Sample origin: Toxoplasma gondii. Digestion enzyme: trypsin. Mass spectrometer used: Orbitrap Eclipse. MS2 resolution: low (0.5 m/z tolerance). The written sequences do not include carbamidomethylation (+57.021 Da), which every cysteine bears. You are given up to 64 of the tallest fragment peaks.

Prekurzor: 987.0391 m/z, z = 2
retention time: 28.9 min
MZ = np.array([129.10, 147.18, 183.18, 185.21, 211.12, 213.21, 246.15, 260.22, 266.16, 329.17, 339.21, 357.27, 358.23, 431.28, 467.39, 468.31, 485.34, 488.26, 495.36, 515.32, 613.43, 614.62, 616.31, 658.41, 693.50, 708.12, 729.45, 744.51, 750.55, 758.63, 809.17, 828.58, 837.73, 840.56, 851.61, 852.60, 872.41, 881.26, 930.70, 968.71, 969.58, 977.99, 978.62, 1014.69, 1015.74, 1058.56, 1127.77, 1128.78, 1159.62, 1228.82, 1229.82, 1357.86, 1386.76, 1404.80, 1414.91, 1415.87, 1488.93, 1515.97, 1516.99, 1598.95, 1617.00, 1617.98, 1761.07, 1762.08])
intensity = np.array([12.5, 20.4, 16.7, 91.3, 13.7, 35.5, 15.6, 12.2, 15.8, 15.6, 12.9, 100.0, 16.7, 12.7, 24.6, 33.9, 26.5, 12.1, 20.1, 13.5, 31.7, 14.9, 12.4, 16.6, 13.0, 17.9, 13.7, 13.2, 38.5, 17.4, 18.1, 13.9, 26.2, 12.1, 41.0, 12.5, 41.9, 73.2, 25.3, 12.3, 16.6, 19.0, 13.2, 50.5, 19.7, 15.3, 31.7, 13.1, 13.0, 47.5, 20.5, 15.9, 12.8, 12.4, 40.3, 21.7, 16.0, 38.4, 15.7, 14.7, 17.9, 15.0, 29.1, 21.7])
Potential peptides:
1. LVSGTTGETLYTHKQPLK - 99%
Calculated mass: 1972.0629 Da | Error: +0.4 ppm | Intensity explained: 74% | Bonds covered: 16 of 17 | Protein's organism: Toxoplasma gondii | Precursor neutral mass: 1972.064 Da | Residues whose order the peaks leave open: Q15-P16
Explained peaks:
129.10 → y1-H2O
147.18 → y1
185.21 → a2
213.21 → b2
260.22 → y2
339.21 → b4-H2O
357.27 → b4 or y3
467.39 → y4-H2O
485.34 → y4
613.43 → y5
614.62 → y5 M+1
616.31 → b7
708.12 → y12^2+
750.55 → y6
758.63 → y13^2+
809.17 → y14^2+ or b15^2+
828.58 → b9-H2O or y15-H2O^2+
837.73 → y15^2+
851.61 → y7
852.60 → y7 M+1
881.26 → y16^2+
930.70 → y17^2+
977.99 → parent-H2O^2+
1014.69 → y8
1015.74 → y8 M+1
1127.77 → y9
1128.78 → y9 M+1
1228.82 → y10
1229.82 → y10 M+1
1357.86 → y11
1414.91 → y12
1415.87 → y12 M+1
1488.93 → b14
1515.97 → y13
1516.99 → y13 M+1
1598.95 → b15-H2O or y14-H2O
1617.00 → y14
1617.98 → y14 M+1
1761.07 → y16
1762.08 → y16 M+1